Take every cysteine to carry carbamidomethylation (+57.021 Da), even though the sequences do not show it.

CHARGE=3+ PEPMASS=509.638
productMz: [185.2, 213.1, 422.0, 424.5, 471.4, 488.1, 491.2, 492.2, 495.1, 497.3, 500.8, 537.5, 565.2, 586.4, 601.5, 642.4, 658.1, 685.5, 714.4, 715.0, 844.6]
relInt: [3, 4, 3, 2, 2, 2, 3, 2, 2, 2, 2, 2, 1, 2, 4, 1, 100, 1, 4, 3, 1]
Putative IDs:
- VLLKPQYVDQVPK (very strong, 99%)
Modifications: none
Formula: C72H119N17O19
Monoisotopic mass: 1525.8868 Da
Matched intensity: 83%
Identified fragments:
  185.2 a2
  213.1 b2
  422.0 b7^2+
  586.4 y5
  601.5 y10^2+
  658.1 y11^2+
  714.4 y12^2+

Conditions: The sample was sourced from Trypanosoma brucei. Recorded for this sample: material: cell lysate; treatment: affinity pull-down with TbUMSBP2 bait; extract: high-salt eluate, SDS-PAGE gel band, tryptic digest. Proteins were cut into peptides with trypsin. Mass spectrometer LTQ Orbitrap, fragmentation CID. MS2 resolution: low (0.5 m/z tolerance).